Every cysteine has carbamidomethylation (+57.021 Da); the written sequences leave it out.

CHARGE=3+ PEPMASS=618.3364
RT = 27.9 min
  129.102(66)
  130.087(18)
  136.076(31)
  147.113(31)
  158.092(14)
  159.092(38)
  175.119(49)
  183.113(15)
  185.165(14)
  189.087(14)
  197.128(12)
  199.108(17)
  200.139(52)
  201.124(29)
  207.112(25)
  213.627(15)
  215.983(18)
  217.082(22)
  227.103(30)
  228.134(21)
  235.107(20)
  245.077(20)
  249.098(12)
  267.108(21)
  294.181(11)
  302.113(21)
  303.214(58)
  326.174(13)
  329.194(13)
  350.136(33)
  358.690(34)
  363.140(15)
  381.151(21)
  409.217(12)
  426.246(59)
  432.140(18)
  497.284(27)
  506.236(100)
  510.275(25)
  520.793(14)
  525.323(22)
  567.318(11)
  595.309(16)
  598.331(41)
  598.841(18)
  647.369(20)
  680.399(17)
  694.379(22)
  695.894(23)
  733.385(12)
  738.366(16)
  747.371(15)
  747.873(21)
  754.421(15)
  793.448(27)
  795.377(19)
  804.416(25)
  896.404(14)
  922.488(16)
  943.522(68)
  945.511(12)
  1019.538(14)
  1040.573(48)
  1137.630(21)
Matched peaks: 175.119 = y1, 303.214 = y2, 733.385 = y6, 943.522 = y8, 1040.573 = y9, 520.793 = y9²⁺, 1137.630 = y10, 506.236 = b4, 358.690 = b6²⁺, 158.092 = y1-NH3, 350.136 = int AYD, 136.076 = Imm-Y
Candidates:
1. RAYDIPPPPLEVSDKR (90%)
Mods: none
Molecular formula: C83H133N23O25
Theoretical neutral mass: 1851.9843 Da
Explained intensity: 30%
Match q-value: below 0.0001
From protein: phosphoglycerate mutase (2,3-diphosphoglycerate-dependent) (EmuJ_000799500, A0A068YDW9)
Position in protein: 118-133
Species: Echinococcus multilocularis
Likely interfering peptide: EHNIGPNKKPVVSFVAGVTAPPGR, 4+, precursor 618.59. Ions: 267.108 = b2, 329.194 = y3, 381.151 = b3, 426.246 = y4, 497.284 = y5, 598.331 = y6, 754.421 = y8

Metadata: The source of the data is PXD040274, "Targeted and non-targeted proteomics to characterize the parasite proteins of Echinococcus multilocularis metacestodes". The sample was taken from Echinococcus multilocularis. Sample details: material: metacestode vesicle tissue; method: nanoLC C18, Q Exactive, data-dependent label-free. The protease here was trypsin. How were the ions fragmented? By HCD.